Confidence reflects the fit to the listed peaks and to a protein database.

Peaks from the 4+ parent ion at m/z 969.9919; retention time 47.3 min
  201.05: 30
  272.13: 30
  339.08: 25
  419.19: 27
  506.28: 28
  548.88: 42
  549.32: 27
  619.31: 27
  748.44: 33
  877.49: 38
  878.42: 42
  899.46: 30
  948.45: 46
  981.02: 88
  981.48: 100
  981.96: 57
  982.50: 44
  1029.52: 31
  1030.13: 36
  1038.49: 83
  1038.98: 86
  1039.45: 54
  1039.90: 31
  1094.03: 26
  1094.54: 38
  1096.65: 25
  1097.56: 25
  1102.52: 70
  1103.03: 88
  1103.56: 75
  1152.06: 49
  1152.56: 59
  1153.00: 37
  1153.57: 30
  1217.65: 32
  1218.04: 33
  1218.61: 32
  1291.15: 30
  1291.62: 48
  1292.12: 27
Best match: VTPSSKIVGDLAQFMVQN(+0.98)GLSRAEAEAQAEELSFPR (prob. 0.85); alternatively another sequence or form (prob. 0.15)
PTMs: deamidation on N18
Precursor error: +0.5 ppm
Intensity explained: 41%
Backbone bonds with an ion: 15 of 35
Neutral mass: 3875.938 Da
Order not shown by the fragments: V1-T2, P3-L11, A12-Q13, G19-Q28, P35-R36
Peak identities:
  272.13 y2
  419.19 y3
  506.28 y4
  619.31 y5
  748.44 y6
  877.49 y7
  948.45 y8
  981.48 y18++
  1038.98 y19++
  1103.03 y20++
  1152.56 y21++
  1218.04 y22++
  1291.62 y23++
  201.05 b2
  1097.56 b11
  549.32 b11++

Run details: Derived from Homo sapiens. Experimental condition: strain: HEK293A; material: cells; genotype: co-transfected NTD-RRP1B and CTD-PP1g split TurboID; treatment: biotin labeling; time: 4 h biotin labeling; extract: streptavidin affinity purification, on-bead digestion. Digestion: trypsin. The measurements used LTQ Orbitrap as the mass spectrometer and HCD for fragmentation. The fragment scans are low resolution (about ±0.5 m/z).